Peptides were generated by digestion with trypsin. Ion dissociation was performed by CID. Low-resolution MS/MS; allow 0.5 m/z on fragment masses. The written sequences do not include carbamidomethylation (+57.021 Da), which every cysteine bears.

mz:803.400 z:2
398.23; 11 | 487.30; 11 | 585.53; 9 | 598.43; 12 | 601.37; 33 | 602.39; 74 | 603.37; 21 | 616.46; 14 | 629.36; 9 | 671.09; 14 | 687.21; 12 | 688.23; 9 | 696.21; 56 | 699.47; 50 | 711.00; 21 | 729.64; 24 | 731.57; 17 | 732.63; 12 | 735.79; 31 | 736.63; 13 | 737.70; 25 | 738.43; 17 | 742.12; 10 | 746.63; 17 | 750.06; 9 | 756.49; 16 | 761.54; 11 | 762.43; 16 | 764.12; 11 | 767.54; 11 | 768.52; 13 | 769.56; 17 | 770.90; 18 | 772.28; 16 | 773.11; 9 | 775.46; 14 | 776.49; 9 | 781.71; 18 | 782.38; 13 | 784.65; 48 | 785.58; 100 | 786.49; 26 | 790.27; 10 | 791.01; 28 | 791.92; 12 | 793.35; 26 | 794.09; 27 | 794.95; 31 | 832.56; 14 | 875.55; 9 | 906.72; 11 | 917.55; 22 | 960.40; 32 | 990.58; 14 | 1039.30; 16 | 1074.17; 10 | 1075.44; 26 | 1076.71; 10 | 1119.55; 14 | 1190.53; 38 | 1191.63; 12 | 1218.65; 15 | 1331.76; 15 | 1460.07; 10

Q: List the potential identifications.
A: NTSIDDKTDEVIQK (99%)

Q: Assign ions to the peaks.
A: {"y4": 487.30, "y5": 616.46, "y7": 832.56, "y8": 960.40, "y9": 1075.44, "y10": 1190.53, "y12++": 696.21, "b10": 1119.55, "b11": 1218.65, "b12": 1331.76, "b4-H2O": 398.23, "y10 M+1": 1191.63}

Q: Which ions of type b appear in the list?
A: b10, b11 and b12.

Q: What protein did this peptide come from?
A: Dihydrolipoyllysine-residue acetyltransferase component of pyruvate dehydrogenase complex (pdhC, P21883), residues 288 to 301.

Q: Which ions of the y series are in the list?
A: y4, y5, y7, y8, y9, y10 and y12.

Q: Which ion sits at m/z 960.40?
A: The signal at m/z 960.40 corresponds to y8, namely the last 8 residues (KTDEVIQK), charge 1+.